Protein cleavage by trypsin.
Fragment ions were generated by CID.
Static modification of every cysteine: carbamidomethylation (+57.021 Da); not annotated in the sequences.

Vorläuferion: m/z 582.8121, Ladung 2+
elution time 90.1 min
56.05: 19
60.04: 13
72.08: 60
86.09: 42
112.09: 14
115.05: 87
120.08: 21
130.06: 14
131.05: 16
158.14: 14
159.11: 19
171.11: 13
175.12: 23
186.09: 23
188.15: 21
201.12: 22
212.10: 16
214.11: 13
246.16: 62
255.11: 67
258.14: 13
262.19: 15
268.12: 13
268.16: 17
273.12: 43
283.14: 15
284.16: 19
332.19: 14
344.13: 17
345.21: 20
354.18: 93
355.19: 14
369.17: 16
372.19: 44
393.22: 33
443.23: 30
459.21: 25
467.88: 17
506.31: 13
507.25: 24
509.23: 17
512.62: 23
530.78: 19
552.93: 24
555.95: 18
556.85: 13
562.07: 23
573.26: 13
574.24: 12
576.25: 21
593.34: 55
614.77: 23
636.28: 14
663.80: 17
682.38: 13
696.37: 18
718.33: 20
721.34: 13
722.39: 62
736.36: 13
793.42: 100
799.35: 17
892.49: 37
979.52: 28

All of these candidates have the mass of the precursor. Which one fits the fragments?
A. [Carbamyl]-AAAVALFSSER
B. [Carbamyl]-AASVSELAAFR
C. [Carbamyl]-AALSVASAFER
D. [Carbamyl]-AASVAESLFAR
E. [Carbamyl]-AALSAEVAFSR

D, which is [Carbamyl]-AASVAESLFAR. How many b and y ions does each candidate match? 4 for A, 10 for B, 4 for C, 14 for D and 4 for E.

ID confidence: 0.90
Identified fragments: 60.04 is imm S | 72.08 is imm V | 86.09 is imm L/I | 112.09 is imm R-NH3 | 115.05 is b1 | 120.08 is imm F | 175.12 is y1 | 186.09 is b2 | 201.12 is SL internal | 246.16 is y2 | 255.11 is b3-H2O | 258.14 is ASV internal | 273.12 is b3 | 354.18 is b4-H2O | 372.19 is b4 | 393.22 is y3 | 443.23 is b5 | 506.31 is y4 | 593.34 is y5 | 722.39 is y6 | 793.42 is y7 | 892.49 is y8 | 979.52 is y9